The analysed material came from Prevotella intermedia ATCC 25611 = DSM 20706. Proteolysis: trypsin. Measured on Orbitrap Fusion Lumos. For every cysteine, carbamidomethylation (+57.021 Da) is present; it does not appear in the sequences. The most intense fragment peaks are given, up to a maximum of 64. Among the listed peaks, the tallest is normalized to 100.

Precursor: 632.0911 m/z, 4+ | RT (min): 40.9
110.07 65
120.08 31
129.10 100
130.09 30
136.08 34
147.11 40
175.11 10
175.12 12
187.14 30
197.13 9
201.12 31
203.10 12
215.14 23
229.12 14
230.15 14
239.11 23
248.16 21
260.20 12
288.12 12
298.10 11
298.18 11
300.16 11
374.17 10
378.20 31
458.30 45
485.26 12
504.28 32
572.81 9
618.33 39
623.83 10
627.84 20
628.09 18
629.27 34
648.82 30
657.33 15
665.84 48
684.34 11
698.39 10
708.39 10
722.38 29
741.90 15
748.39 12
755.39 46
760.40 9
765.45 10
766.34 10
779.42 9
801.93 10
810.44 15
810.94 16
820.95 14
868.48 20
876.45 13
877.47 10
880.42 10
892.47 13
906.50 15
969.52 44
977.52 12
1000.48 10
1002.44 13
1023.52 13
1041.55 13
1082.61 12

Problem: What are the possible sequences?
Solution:
1. KTTLEGLYHTADIITLHCPLTK | 0.99

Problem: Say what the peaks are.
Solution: 147.11 -> y1 | 248.16 -> y2 | 458.30 -> y4 | 618.33 -> y5 | 755.39 -> y6 | 378.20 -> y6^2+ | 868.48 -> y7 | 969.52 -> y8 | 485.26 -> y8^2+ | 1082.61 -> y9 | 741.90 -> y13^2+ | 810.44 -> y14^2+ | 1041.55 -> y18^2+ | 230.15 -> b2 | 906.50 -> b8 | 572.81 -> b10^2+ | 665.84 -> b12^2+ | 722.38 -> b13^2+ | 129.10 -> y1-H2O | 130.09 -> y1-NH3 | 801.93 -> y14-NH3^2+ | 657.33 -> b12-NH3^2+ | 877.47 -> b16-NH3^2+ | 627.84 -> parent-NH3^4+ | 175.11 -> internal TT-CO | 187.14 -> internal TL-CO | 197.13 -> internal TL-H2O | 201.12 -> internal DI-CO | 203.10 -> internal TT | 215.14 -> internal TL | 229.12 -> internal DI | 239.11 -> internal HT | 288.12 -> internal TAD | 298.10 -> internal HC | 300.16 -> internal LEG | 110.07 -> imm H | 136.08 -> imm Y | 628.09 -> parent-NH3^4+ isotope | 810.94 -> y14^2+ isotope

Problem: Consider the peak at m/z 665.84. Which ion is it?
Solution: The peak at m/z 665.84 comes from b12^2+, that is, the first 12 residues (KTTLEGLYHTAD), charge 2+.

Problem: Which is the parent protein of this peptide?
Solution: Glycerate dehydrogenase (PIOMA14_I_0656, A0A0S3UI16), residues 193 to 214; it is shared, with other genes numbering 9.